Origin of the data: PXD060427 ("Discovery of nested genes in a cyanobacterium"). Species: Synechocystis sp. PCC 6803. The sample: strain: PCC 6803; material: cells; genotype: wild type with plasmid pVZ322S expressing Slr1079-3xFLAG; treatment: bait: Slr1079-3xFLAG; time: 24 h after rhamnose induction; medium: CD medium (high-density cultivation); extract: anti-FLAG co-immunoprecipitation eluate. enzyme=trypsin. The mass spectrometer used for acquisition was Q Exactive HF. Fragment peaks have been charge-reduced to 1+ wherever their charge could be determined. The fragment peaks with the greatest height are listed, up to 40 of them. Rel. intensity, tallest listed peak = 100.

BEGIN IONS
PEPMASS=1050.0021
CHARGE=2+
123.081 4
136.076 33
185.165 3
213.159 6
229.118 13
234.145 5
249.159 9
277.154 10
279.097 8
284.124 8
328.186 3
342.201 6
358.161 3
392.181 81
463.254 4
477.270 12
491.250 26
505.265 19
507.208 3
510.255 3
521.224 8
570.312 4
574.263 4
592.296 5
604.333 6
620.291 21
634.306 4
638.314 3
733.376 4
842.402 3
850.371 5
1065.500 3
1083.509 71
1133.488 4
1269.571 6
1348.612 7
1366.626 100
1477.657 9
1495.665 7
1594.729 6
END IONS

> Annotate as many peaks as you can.
234.145 y2 +SK, 510.255 y4 +FE, 638.314 y5 +Q, 842.402 y7 +GF, 1083.509 y10 +PGS, 1269.571 y12 +GE, 1366.626 y13 +P, 1495.665 y14 +E, 1594.729 y15 +V, 229.118 b2 +ID, 392.181 b3 +Y, 505.265 b4 +I, 604.333 b5 +V, 733.376 b6 +E, 1065.500 y10-H2O, 1348.612 y13-H2O, 1477.657 y14-H2O, 477.270 a4, 185.165 int. IV-CO, 213.159 int. IV, 249.159 int. YI-CO, 277.154 int. YI, 279.097 int. DY, 284.124 int. EPG, 342.201 int. IVE, 491.250 int. DYIV, 574.263 int. PGSGFQ, 136.076 immonium Y

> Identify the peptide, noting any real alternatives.
IDYIVEPGEPGSGFQFESK (prob. 99%)

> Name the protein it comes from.
Elongation factor G 1 (fusA, P28371), residues 507 to 525.

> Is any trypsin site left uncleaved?
Count: 0.

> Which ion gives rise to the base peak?
Ion y13 is the peak at m/z 1366.626: the last 13 residues (PGEPGSGFQFESK), charge 1+.